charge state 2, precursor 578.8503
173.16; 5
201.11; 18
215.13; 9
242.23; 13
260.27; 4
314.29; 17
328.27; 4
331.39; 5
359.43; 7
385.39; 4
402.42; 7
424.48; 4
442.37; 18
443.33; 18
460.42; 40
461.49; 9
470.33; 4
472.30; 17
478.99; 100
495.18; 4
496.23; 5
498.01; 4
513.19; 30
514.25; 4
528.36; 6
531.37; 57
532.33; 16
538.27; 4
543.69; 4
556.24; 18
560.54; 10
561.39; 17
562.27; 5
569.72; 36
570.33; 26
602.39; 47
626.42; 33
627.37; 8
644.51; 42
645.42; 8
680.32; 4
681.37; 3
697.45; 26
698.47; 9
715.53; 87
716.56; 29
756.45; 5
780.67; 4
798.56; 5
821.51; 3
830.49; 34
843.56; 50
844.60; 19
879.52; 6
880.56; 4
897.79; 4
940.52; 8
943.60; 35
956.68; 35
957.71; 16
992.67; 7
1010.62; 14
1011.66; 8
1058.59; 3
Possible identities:
1) AELQALATVLK	near certain, 99%
Modifications: none
Molecular formula: C52H93N13O16
Matched intensity: 70%
Bond coverage: 9 of 10
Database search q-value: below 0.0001
Observed mass: 1155.686 Da
Order not fixed by the main ion series: A1-E2
Interpreted peaks: 173.16 -> a_2, 201.11 -> b_2, 242.23 -> y_2-H2O, 260.27 -> y_2, 314.29 -> b_3, 359.43 -> y_3, 442.37 -> b_4 or y_4-H2O, 460.42 -> y_4, 461.49 -> y_4 M+1, 478.99 -> y_9++, 496.23 -> b_5-NH3, 513.19 -> b_5, 514.25 -> b_5 M+1, 531.37 -> y_5, 532.33 -> y_5 M+1, 569.72 -> prec-H2O++, 626.42 -> b_6, 627.37 -> b_6 M+1, 644.51 -> y_6, 645.42 -> y_6 M+1, 680.32 -> b_7-NH3, 697.45 -> b_7, 715.53 -> y_7, 716.56 -> y_7 M+1, 798.56 -> b_8, 843.56 -> y_8, 844.60 -> y_8 M+1, 879.52 -> b_9-H2O, 956.68 -> y_9, 957.71 -> y_9 M+1, 992.67 -> b_10-H2O, 1010.62 -> b_10, 1011.66 -> b_10 M+1

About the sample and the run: Species listed for the study: Bathymodiolus thermophilus and Bathymodiolus azoricus. Conditions of this sample: material: gill tissue. Enzyme used for proteolysis: trypsin. The fragment scans are low resolution (about ±0.5 m/z).